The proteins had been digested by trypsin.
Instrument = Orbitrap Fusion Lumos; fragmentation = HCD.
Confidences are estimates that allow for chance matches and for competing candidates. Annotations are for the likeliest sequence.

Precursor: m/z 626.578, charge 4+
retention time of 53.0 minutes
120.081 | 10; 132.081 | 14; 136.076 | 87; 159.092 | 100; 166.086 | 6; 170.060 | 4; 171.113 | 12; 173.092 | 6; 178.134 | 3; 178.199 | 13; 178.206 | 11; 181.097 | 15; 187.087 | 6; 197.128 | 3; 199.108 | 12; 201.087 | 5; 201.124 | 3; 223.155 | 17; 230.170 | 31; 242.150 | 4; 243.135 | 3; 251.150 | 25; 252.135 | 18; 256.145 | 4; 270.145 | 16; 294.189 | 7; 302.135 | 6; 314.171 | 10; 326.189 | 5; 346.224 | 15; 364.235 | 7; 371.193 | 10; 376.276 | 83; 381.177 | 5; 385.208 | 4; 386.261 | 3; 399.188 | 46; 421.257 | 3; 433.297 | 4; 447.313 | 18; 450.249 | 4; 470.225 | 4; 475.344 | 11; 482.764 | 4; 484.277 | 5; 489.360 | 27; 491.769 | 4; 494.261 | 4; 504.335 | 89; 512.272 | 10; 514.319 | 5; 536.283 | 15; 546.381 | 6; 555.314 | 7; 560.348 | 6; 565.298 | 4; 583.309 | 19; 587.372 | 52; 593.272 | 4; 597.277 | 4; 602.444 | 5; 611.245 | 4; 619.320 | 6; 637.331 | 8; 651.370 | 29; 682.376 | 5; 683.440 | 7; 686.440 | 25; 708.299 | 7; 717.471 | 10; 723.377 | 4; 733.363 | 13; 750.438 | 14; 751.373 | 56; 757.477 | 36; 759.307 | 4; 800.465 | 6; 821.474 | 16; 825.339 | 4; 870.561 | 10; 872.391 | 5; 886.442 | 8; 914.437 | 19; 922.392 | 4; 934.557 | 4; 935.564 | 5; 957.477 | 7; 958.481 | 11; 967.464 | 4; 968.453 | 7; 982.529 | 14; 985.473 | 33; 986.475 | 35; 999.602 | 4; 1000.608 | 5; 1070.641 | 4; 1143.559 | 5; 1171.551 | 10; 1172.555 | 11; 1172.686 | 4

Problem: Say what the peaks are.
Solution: 376.28 [y1 +K[+229.1629]], 447.31 [y2 +A], 504.34 [y3 +G], 651.37 [y4 +M[+15.9949]], 326.19 [y4++], 750.44 [y5 +V], 821.47 [y6 +A], 934.56 [y7 +I], 251.15 [b2 +HL], 364.24 [b3 +L], 421.26 [b4 +G], 536.28 [b5 +D], 637.33 [b6 +T], 751.37 [b7 +N], 914.44 [b8 +Y], 985.47 [b9 +A], 1171.55 [b10 +W], 587.37 [y4-CH4SO], 294.19 [y4-CH4SO++], 686.44 [y5-CH4SO], 757.48 [y6-CH4SO], 870.56 [y7-CH4SO], 999.60 [y8-CH4SO], 1070.64 [y9-CH4SO], 346.22 [b3-H2O], 619.32 [b6-H2O], 733.36 [b7-H2O], 967.46 [b9-H2O], 968.45 [b9-NH3], 223.16 [a2], 723.38 [a7], 886.44 [a8], 957.48 [a9], 1143.56 [a10], 171.11 [int(LG)], 173.09 [int(TA)], 181.10 [int(PT-H2O)], 199.11 [int(PT)], 201.09 [int(AE)], 243.14 [int(EI)], 252.14 [int(PTA-H2O)], 270.15 [int(PTA)], 302.14 [int(TAE)], 314.17 [int(AEI)], 385.21 [int(AEIA)], 399.19 [int(PTAE)], 512.27 [int(PTAEI)], 583.31 [int(PTAEIA)], 136.08 [imm Y], 159.09 [imm W], 230.17 [intact tag], 935.56 [y7 13C], 986.48 [b9 13C], 1000.61 [y8-CH4SO 13C], 1172.56 [b10 13C]

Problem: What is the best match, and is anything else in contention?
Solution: HLLGDTNYAWPTAEIAVM[+15.9949]GAK[+229.1629]
Confidence: 99%